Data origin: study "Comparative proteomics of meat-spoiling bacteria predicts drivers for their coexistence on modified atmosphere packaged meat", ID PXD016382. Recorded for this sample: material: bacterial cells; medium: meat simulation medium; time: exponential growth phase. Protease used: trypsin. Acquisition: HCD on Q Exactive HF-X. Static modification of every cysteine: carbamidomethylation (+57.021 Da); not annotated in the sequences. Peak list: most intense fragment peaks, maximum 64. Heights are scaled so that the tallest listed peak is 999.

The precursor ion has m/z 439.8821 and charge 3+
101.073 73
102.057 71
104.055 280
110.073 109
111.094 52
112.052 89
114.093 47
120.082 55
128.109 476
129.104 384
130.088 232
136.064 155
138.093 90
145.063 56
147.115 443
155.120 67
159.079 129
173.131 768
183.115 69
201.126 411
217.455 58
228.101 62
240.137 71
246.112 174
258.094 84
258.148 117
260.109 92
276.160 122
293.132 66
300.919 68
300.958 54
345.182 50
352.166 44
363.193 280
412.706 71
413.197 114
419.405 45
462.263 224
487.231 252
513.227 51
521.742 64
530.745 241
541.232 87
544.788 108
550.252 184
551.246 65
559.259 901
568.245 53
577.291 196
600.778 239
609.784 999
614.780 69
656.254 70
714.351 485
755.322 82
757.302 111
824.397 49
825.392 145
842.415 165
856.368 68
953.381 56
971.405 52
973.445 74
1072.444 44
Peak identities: 609.784 y11++, 559.259 y10++, 173.131 a2, 714.351 y6, 147.115 y1, 201.126 b2, 129.104 y1-H2O, 363.193 y3, 104.055 imm M, 487.231 y8++, 530.745 y9++, 600.778 y11-H2O++, 130.088 y1-NH3, 462.263 y4, 577.291 y5, 550.252 y10-H2O++, 246.112 internal-TGS, 842.415 y7, 825.392 y7-NH3, 159.079 internal-TG, 276.160 y2, 258.148 b3, 413.197 y7-NH3++, 110.073 imm H, 260.109 internal-MQ, 101.073 imm Q, 102.057 imm E, 412.706 y7-H2O++, 240.137 b3-H2O, 183.115 b2-H2O, 856.368 b8, 521.742 b10++, 228.101 internal-TGS-H2O, 145.063 internal-GS, 513.227 b10-NH3++, 345.182 b4, 824.397 y7-H2O, 352.166 internal-HDV
Match: VTGSMQHDVSEK (99%)
Elemental formula: C53H88N16O21S
Cleavages seen: 11 of 11
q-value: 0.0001
Precursor neutral mass: 1316.624 Da